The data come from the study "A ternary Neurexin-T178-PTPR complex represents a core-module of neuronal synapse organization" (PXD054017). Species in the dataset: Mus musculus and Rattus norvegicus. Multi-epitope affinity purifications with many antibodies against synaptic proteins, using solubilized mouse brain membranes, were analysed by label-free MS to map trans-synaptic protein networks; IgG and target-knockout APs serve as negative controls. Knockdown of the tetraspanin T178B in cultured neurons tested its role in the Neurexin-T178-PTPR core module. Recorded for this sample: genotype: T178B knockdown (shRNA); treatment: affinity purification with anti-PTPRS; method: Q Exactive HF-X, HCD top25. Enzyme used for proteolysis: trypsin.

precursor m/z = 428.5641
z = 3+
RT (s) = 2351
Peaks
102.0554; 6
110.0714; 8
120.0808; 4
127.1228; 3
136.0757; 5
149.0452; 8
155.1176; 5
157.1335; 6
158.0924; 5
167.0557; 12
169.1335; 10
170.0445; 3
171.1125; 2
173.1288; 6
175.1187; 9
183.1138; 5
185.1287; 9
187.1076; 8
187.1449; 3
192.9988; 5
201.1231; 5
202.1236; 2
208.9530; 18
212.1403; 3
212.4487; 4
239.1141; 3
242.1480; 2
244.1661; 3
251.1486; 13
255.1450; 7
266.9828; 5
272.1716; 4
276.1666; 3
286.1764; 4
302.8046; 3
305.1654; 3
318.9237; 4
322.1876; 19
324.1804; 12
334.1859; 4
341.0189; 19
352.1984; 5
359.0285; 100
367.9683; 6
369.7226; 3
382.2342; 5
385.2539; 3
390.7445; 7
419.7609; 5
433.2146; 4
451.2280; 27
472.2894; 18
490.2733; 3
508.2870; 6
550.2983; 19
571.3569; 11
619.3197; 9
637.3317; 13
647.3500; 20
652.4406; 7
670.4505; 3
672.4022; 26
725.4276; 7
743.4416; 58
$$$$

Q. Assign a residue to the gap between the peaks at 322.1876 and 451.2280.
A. Gap of 129.0404 observed, consistent with residue mass 129.0426 for glutamate (E).

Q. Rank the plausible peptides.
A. LHTVGEPVEFR
Match probability: 99%

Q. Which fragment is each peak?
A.
| m/z | ion |
|---|---|
| 451.23 | y3 |
| 647.35 | y5 |
| 550.30 | y4 |
| 322.19 | y2 |
| 251.15 | b2 |
| 637.33 | b6 |
| 324.18 | y5 2+ |
| 619.32 | b6-H2O |
| 175.12 | y1 |
| 110.07 | immonium H |
| 102.06 | immonium E |
| 508.29 | b5 |
| 158.09 | y1-NH3 |
| 352.20 | b3 |
| 120.08 | immonium F |
| 433.21 | y3-H2O |
| 334.19 | b3-H2O |
| 490.27 | b5-H2O |

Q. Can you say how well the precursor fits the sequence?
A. Error +2.7 ppm vs. calculated m/z 428.5629.